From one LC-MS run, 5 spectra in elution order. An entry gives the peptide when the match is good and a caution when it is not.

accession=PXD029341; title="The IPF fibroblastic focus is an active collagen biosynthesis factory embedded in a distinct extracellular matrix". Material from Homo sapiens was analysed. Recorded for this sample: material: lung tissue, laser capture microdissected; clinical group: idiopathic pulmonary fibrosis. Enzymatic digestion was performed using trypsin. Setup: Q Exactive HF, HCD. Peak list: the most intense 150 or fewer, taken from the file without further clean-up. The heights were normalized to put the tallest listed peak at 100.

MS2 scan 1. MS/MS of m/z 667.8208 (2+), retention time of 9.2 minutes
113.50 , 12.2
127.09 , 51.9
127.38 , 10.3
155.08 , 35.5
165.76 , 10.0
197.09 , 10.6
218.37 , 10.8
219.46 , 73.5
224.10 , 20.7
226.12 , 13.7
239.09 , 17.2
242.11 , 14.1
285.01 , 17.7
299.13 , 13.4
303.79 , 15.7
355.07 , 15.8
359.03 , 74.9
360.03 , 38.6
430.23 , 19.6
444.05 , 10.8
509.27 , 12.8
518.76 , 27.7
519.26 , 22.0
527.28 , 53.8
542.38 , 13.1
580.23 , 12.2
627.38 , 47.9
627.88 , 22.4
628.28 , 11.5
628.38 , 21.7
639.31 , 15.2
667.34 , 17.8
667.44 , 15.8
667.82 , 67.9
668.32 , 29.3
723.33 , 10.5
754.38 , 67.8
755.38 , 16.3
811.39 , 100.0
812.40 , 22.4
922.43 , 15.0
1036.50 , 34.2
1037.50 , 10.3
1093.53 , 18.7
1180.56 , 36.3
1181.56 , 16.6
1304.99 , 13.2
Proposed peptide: GPSGPQGP(+15.99)GGPP(+15.99)GP(+15.99)K (70%)
Marked peaks: y4 430.23 | y5 527.28 | y8 754.38 | y9 811.39 | y11 1036.50 | y11²⁺ 518.76 | y12 1093.53 | y13 1180.56 | y14²⁺ 639.31 | b2 155.08 | b3 242.11 | b4 299.13 | y10-NH3 922.43 | b3-H2O 224.10 | a2 127.09 | precursor²⁺ 667.82 | internal PQ 226.12 | y11²⁺ 13C 519.26 | precursor²⁺ 13C 668.32 | y8 13C 755.38 | y9 13C 812.40 | y11 13C 1037.50 | y13 13C 1181.56

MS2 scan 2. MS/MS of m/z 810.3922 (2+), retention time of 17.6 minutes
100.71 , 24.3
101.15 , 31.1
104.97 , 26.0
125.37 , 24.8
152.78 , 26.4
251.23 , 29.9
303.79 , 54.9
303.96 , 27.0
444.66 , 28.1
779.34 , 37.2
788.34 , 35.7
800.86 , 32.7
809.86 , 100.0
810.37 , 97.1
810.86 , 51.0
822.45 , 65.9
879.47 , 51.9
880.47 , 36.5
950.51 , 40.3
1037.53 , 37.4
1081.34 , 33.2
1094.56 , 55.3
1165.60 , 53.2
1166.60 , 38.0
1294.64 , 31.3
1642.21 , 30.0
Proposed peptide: GPNGEAGSAGPP(+15.99)GPP(+15.99)GLR (30%)
Marked peaks: y8 822.45 | y9 879.47 | y10 950.51 | y11 1037.53 | y12 1094.56 | y13 1165.60 | y14 1294.64 | y9 13C 880.47 | y13 13C 1166.60

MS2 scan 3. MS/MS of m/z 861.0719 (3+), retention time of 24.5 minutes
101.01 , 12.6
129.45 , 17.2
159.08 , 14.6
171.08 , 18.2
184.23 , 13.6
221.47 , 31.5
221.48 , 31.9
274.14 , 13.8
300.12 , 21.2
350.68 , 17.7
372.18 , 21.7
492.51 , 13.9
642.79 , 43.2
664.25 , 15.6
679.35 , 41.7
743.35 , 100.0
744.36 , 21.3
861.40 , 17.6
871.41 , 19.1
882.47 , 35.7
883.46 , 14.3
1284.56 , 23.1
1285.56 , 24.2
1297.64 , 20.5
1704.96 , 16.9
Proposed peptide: GETGAP(+15.99)GLKGENGLP(+15.99)GENGAP(+15.99)GPM(+15.99)GPR (20%) or GETGAP(+15.99)GLKGENGLP(+15.99)GENGAP(+15.99)GPMGP(+15.99)R (5%) or GETGAP(+15.99)GLKGENGLP(+15.99)GENGAP(+15.99)GP(+15.99)MGPR (5%)
Positional isomers that this scan does not fully resolve.
Marked peaks for the first candidate: y7 743.35 | y7²⁺ 372.18 | y9 871.41 | y13 1284.56 | y13²⁺ 642.79 | b14 1297.64 | y7-CH4SO 679.35 | a2 159.08 | internal P(+15.99)G 171.08 | internal P(+15.99)GE 300.12 | y7 13C 744.36 | y13 13C 1285.56

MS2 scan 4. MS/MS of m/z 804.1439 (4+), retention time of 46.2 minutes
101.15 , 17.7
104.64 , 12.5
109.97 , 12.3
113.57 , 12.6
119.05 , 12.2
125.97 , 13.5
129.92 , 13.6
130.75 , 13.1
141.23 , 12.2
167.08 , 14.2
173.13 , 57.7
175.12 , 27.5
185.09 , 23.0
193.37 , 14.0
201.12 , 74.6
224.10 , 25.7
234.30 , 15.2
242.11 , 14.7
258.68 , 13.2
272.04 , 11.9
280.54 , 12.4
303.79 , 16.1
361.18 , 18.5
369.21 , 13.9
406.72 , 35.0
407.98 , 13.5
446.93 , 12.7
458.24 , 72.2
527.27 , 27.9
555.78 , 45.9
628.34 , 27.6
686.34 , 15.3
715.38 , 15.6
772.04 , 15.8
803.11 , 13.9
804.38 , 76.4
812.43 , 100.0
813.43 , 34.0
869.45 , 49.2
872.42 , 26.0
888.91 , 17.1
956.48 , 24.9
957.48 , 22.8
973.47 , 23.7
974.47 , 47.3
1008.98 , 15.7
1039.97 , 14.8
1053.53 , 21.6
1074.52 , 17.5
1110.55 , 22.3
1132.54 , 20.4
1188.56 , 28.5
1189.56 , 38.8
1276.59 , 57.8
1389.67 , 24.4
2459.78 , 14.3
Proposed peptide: GPSGP(+15.99)P(+15.99)GPDGNKGEP(+15.99)GVVGAVGTAGPSGPSGLPGER (15%) or GPSGPP(+15.99)GP(+15.99)DGNKGEP(+15.99)GVVGAVGTAGPSGPSGLPGER (15%)
Positional isomers that this scan does not fully resolve.
Marked peaks for the first candidate: y1 175.12 | y3 361.18 | y4 458.24 | y6 628.34 | y7 715.38 | y8 812.43 | y8²⁺ 406.72 | y9 869.45 | y10 956.48 | y11 1053.53 | y11²⁺ 527.27 | y12 1110.55 | y12²⁺ 555.78 | b3 242.11 | b3-H2O 224.10 | internal PS-H2O 167.08 | internal PS 185.09 | internal P(+15.99)GVV 369.21 | y8 13C 813.43 | y10 13C 957.48

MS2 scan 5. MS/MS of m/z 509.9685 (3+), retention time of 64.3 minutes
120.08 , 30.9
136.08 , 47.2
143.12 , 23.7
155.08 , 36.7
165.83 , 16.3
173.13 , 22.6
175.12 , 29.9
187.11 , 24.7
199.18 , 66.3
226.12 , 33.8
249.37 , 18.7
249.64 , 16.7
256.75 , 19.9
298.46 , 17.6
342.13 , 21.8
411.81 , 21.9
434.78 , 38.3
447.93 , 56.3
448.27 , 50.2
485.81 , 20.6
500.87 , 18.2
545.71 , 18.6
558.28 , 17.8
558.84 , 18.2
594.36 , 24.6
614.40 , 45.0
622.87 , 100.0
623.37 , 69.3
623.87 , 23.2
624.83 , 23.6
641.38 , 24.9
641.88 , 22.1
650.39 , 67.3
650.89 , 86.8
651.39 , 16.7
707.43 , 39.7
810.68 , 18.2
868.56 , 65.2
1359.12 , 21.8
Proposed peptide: VSPGAFTPLVK(+14.02)LER (30%) or VSPGAFTPLVKLE(+14.02)R (5%)
Positional isomers that this scan does not fully resolve.
Marked peaks for the first candidate: y1 175.12 | y7 868.56 | y7²⁺ 434.78 | y9²⁺ 558.84 | y10²⁺ 594.36 | y11²⁺ 622.87 | y12³⁺ 447.93 | b2 187.11 | internal PGA 226.12 | imm(F) 120.08 | y12³⁺ 13C 448.27 | y11²⁺ 13C 623.37 | y11²⁺ 13C2 623.87